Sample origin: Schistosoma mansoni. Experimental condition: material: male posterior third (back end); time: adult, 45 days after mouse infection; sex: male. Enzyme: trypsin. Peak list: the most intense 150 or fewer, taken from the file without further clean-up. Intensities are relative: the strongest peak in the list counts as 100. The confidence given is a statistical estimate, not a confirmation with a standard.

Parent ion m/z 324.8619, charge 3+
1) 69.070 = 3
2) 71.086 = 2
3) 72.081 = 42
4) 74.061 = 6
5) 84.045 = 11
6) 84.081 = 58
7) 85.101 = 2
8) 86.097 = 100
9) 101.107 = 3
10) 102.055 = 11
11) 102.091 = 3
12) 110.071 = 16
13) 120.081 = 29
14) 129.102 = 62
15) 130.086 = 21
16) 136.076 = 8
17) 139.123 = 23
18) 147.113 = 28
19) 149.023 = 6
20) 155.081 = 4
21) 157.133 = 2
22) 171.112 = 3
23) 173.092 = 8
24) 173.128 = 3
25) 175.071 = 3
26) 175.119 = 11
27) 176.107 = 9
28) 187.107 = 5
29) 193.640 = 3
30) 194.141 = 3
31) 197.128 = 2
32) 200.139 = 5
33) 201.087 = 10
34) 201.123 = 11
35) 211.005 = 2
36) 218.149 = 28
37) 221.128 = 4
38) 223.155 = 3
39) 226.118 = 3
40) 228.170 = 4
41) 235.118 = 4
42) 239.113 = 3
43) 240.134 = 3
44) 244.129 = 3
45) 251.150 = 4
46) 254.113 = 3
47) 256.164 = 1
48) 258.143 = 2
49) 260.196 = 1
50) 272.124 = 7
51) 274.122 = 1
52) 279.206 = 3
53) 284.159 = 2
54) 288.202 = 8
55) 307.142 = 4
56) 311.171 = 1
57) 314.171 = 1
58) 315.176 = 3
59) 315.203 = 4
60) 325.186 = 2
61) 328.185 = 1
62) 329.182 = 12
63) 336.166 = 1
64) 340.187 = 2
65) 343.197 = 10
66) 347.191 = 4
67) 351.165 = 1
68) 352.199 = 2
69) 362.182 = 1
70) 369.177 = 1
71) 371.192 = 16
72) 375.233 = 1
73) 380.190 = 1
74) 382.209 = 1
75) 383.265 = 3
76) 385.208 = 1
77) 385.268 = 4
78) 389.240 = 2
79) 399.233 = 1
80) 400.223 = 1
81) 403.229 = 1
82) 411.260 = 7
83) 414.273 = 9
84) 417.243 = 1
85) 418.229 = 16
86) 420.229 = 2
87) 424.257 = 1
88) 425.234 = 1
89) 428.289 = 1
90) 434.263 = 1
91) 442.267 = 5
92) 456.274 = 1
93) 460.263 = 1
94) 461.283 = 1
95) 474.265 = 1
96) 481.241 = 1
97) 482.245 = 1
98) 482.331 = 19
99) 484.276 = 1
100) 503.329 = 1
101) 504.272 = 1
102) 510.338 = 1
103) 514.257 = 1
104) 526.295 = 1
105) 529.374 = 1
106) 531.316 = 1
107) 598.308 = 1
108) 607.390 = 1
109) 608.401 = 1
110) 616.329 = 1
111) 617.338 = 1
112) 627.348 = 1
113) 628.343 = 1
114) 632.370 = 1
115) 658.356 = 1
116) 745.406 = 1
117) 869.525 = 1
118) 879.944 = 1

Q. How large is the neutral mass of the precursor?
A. In daltons, 971.564, from (m/z − 1.00728) × 3.

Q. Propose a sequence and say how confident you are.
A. VKDVLAEAK
Reliability: 99%

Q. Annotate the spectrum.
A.
y1	147.113
y1^2	74.061
y2	218.149
y3	347.191
y4	418.229
y5	531.316
y7	745.406
b2	228.170
b3	343.197
b4	442.267
y1-H2O	129.102
y1-NH3	130.086
y2-H2O	200.139
y2-NH3	201.123
y3-H2O	329.182
y4-H2O	400.223
b4-H2O	424.257
b4-NH3	425.234
a3	315.203
a4	414.273
internal AEA-H2O	254.113
internal AEA	272.124
internal LAE	314.171
internal DVL	328.185
internal LAEA	385.208
imm. V	72.081
imm. E-H2O	84.045
imm. K-NH3	84.081
imm. L/I	86.097
imm. K	101.107
imm. E	102.055

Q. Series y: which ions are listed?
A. y1, y2, y3, y4, y5 and y7.

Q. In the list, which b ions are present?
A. b2, b3 and b4.